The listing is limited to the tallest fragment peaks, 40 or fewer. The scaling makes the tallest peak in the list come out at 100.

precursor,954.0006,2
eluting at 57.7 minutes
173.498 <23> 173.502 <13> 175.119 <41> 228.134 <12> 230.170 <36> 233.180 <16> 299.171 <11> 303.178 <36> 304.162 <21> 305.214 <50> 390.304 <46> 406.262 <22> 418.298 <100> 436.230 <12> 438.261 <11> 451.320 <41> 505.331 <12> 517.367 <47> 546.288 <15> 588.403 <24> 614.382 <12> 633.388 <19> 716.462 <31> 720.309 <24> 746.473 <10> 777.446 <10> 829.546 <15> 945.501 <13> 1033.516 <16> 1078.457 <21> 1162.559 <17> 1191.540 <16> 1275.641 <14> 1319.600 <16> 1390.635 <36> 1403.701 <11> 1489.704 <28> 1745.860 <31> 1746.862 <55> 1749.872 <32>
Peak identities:
ion	m/z
b1	418.30
whole tag	305.21
b2	517.37
a1	390.30
y1	175.12
y2	303.18
y11	1390.64
b4	716.46
y12	1489.70
b3	588.40
y5	720.31
y8	1078.46
y9	1191.54
y10	1319.60
b5	829.55
internal VAQ	299.17
Potential peptides:
1. (+304.21)-LVAQLTQEC(+57.02)QEQR (99%)
PTMs: a TMTpro tag on the N-terminus and carbamidomethylation on C9 | Monoisotopic mass: 1905.9903 Da | Precursor mass error: -1.9 ppm | Explained intensity: 53% | From protein: 1-phosphatidylinositol 4,5-bisphosphate phosphodiesterase beta-3 (Plcb3, Q99JE6) | Taxon: Rattus norvegicus | Observed mass: 1905.987 Da | Residues whose order the peaks leave open: T6-E8, C9-E11
Further peaks fit a co-eluting peptide: (+304.21)-TVQIEASTVEIEER/2 at m/z 954.51, with y2 304.16, b2 505.33, y4 546.29, b3 633.39, b4 746.47, y9 1033.52, y10 1162.56, y11 1275.64, y12 1403.70

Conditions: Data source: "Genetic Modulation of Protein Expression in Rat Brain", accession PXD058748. Species: Rattus norvegicus. Sample details: material: whole brain. The proteins underwent trypsin digestion. Fragmentation: HCD; instrument: Orbitrap Fusion.